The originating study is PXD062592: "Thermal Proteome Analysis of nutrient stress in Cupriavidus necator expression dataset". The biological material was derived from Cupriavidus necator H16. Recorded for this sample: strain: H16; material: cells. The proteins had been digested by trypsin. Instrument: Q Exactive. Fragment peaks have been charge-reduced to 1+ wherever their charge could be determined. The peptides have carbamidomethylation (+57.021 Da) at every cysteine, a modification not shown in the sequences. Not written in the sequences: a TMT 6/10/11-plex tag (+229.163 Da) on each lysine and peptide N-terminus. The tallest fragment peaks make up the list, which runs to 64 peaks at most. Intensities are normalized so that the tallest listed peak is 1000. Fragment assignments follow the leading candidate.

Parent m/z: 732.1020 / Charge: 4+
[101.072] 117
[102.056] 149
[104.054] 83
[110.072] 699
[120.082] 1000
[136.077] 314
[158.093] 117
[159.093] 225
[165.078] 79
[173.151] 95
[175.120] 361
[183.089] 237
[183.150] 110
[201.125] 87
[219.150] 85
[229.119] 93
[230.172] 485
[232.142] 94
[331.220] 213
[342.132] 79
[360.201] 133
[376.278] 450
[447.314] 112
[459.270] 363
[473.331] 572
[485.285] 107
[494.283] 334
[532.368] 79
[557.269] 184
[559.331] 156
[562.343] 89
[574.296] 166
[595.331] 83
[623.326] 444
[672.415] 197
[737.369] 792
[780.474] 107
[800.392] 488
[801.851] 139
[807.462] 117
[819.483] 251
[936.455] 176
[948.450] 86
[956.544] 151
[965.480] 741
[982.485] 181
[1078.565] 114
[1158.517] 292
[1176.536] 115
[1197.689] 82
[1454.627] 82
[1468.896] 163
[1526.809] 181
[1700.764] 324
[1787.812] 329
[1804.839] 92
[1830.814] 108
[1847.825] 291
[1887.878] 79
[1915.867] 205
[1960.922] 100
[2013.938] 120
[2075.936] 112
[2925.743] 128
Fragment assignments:
175.120,y(1)
232.142,y(2)
360.201,y(3)
459.270,y(4)
574.296,y(5)
800.392,y(7)
1454.627,y(12)
1700.764,y(14)
1847.825,y(15)
1960.922,y(16)
2075.936,y(17)
331.220,b(1)
494.283,b(2)
623.326,b(3)
737.369,b(4)
965.480,b(6)
1078.565,b(7)
1787.812,b(12)
1915.867,b(13)
158.093,y(1)-NH3
557.269,y(5)-NH3
1830.814,y(15)-NH3
948.450,b(6)-NH3
595.331,a(3)
1887.878,a(13)
201.125,int(LD-CO)
229.119,int(LD)
342.132,int(PED)
101.072,imm(Q)
102.056,imm(E)
120.082,imm(F)
136.077,imm(Y)
230.172,whole tag
Shortlist: {"TYENLDLFVFYDQPLPEDVQGR with a calcium ion in place of two protons (+37.947 Da); the site is not settled": "90%"}
Protein: Flavohemoprotein (hmp, P39662) | Residues: 320-341 | Species: Cupriavidus necator | Precursor neutral mass: 2924.379 Da